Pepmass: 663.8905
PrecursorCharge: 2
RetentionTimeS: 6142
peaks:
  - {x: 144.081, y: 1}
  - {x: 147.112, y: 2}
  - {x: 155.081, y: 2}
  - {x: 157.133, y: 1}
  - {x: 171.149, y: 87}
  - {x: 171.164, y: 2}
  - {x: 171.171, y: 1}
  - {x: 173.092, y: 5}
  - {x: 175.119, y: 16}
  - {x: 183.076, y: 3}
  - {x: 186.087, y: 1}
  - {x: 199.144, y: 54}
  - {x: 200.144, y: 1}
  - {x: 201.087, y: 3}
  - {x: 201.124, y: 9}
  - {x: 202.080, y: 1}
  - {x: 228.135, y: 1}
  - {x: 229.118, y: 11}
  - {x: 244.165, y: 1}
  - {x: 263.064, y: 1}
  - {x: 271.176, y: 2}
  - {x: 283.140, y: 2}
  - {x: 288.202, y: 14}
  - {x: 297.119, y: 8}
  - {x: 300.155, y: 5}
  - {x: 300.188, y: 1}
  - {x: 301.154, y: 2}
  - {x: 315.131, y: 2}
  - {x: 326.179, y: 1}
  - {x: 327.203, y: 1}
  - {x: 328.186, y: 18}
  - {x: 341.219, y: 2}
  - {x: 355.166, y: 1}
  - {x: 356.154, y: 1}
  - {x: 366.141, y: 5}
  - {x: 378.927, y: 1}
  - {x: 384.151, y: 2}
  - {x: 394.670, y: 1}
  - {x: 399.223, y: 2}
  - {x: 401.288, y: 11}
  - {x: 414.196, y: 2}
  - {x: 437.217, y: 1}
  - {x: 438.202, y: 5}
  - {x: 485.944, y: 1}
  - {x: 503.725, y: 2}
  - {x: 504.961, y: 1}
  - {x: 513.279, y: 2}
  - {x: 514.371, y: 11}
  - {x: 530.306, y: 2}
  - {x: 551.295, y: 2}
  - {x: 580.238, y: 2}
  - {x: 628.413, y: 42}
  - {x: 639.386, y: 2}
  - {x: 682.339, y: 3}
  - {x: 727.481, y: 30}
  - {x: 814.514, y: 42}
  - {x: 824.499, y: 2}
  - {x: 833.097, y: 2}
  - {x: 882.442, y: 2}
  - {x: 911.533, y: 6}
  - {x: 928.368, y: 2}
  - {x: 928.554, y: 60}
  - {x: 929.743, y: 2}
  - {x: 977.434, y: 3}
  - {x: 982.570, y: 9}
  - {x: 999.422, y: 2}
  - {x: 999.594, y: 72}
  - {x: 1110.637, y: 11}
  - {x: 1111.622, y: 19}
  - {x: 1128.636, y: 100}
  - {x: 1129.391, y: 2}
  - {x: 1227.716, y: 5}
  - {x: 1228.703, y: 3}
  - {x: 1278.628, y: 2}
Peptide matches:
- VVEANSVNLILR, secure, 99%
Modified residues: none | Calculated monoisotopic mass: 1325.7667 Da | Mass error: -0.2 ppm | Intensity explained: 86% | Cleavages seen: 10 of 11 | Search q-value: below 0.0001 | Precursor neutral mass: 1325.766 Da
Marked peaks: y(1) 175.119; y(2) 288.202; y(3) 401.288; y(4) 514.371; y(5) 628.413; y(6) 727.481; y(7) 814.514; y(8) 928.554; y(9) 999.594; y(10) 1128.636; b(2) 199.144; b(3) 328.186; b(4) 399.223; y(2)-NH3 271.176; y(8)-NH3 911.533; y(9)-NH3 982.570; b(7)-NH3 682.339; a(2) 171.149; a(3) 300.188; int. EA-CO 173.092; int. EA-H2O 183.076; int. AN 186.087; int. EA 201.087; int. VE-CO 201.124; int. NS 202.080; int. NL 228.135; int. VE 229.118; int. EAN-H2O 297.119; int. VEA 300.155; int. EAN 315.131; int. VNL 327.203; int. NLI 341.219; int. VEAN 414.196

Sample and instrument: Sample details: organism: Bdellovibrio bacteriovorus; material: cells; extract: whole cell extract; method: Q Exactive, HCD, 120 min gradient. Protein cleavage by trypsin. Fragmented using HCD.